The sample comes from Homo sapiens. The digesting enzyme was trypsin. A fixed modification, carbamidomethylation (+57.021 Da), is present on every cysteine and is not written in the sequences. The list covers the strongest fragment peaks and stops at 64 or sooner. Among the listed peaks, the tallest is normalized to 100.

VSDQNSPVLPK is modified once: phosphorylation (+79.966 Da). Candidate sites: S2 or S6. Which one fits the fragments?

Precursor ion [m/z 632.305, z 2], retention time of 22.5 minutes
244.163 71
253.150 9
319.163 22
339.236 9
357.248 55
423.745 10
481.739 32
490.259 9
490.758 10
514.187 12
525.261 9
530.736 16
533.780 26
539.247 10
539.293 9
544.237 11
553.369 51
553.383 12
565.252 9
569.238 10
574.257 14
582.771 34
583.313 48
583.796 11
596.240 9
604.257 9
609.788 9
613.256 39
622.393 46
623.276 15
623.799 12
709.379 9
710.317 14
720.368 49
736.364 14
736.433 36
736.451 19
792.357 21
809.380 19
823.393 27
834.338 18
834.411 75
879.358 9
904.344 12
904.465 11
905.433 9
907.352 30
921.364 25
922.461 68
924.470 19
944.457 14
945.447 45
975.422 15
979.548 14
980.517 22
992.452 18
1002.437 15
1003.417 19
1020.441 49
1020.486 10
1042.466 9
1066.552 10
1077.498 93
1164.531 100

The site turns out to be S6: VSDQNS[+79.9663]PVLPK. Take y6 at 720.368, y7 at 834.411 and y9 at 1077.498: this evidence fits S6 and not S2.

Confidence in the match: 0.99
Peak labels: y10 = 1164.531, y9 = 1077.498, y7 = 834.411, y2 = 244.163, b9-H3PO4 = 922.461, y3 = 357.248, y5 = 553.369, y6 = 720.368, b9 = 1020.441, precursor-H3PO4^2+ = 583.313, y6-H3PO4 = 622.393, y8-NH3 = 945.447, b6-H3PO4 = 613.256, y7-H3PO4 = 736.433, y10^2+ = 582.771, y8^2+ = 481.739, b8 = 907.352, y10-H3PO4^2+ = 533.780, b8-H3PO4 = 809.380, b9-NH3 = 1003.417, y9-NH3^2+ = 530.736, b9-H2O = 1002.437, y10-NH3^2+ = 574.257, b7-H3PO4 = 710.317, y8-H2O = 944.457, b5 = 544.237, y9^2+ = 539.247, y9-H3PO4^2+ isotope = 490.758, y10-H3PO4 = 1066.552, a8 = 879.358, y9-H3PO4^2+ = 490.259, y3-H2O = 339.236